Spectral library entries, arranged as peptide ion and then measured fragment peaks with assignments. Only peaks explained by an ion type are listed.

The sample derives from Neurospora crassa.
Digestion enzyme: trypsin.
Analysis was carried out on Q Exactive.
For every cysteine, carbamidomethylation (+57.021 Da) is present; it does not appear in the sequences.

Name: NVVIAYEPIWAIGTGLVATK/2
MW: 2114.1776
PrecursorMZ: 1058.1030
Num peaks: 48
129.102 48 y1-H2O
130.087 24 y1-NH3
136.076 97 Y immonium
147.113 66 y1
159.092 83 W immonium
183.149 86 internal-PI-CO
185.128 42 internal-IA
185.165 71 internal-VI-CO
186.124 581 a2
207.113 48 internal-AY-CO
211.144 52 internal-PI
213.160 95 internal-VI
214.119 896 b2
235.108 62 internal-AY
248.161 58 y2
258.123 31 internal-WA
284.197 92 internal-VIA
285.193 68 a3
293.113 62 internal-YE
295.176 46 b3-H2O
296.158 52 b3-NH3
301.187 29 y3-H2O
313.187 999 b3
319.197 133 y3
329.182 28 internal-IGTG
348.192 44 internal-IAY
364.150 38 internal-AYE
397.222 89 internal-PIW
409.246 23 b4-NH3
418.265 82 y4
426.272 191 b4
468.260 228 internal-PIWA
469.315 21 a5
477.232 26 internal-IAYE
480.282 63 b5-NH3
497.308 145 b5
581.344 84 internal-PIWAI
588.372 92 y6
638.366 35 internal-PIWAIG
643.342 24 b6-NH3
660.378 34 b6
689.425 57 y7
746.440 262 y8
859.526 117 y9
930.562 113 y10
1116.643 89 y11
1326.777 184 y13
1455.816 30 y14
Certainty: very likely, 90%

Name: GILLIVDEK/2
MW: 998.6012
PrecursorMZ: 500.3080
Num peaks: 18
102.055 41 E immonium
129.102 545 y1-H2O
130.086 249 y1-NH3
143.118 999 a2
147.113 438 y1
171.113 472 b2
258.145 324 y2-H2O
276.154 352 y2
284.196 296 b3
328.187 93 internal-IVD
340.259 68 internal-ILL
344.146 87 internal-VDE
373.172 38 y3-H2O
391.183 380 y3
490.250 286 y4
603.336 399 y5
716.417 227 y6
829.498 136 y7
Certainty: near certain, 99%

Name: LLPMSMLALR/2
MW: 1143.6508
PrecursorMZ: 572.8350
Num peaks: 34
104.053 80 M immonium
112.087 20 R-NH3 immonium
157.133 77 internal-LA-CO
158.092 38 y1-NH3
175.119 285 y1
183.150 21 internal-LP-CO
185.129 96 internal-LA
199.180 443 a2
201.105 506 internal-PM-CO
211.144 19 internal-LP
219.080 37 internal-MS
227.175 79 b2
229.100 190 internal-PM
245.130 18 internal-ML
271.175 62 y2-NH3
288.203 19 y2
316.135 121 internal-PMS
316.166 23 internal-MLA
332.164 35 internal-SML
342.213 22 y3-NH3
359.239 91 y3
403.200 40 internal-SMLA
447.171 35 internal-PMSM
450.742 39 y8-H2O++
459.748 95 y8++
472.325 157 y4
560.256 16 internal-PMSML
603.367 153 y5
631.294 28 internal-PMSMLA
672.380 39 y6-H2O
690.396 999 y6
803.423 34 y7-H2O
821.436 576 y7
918.488 577 y8
Certainty: near certain, 99%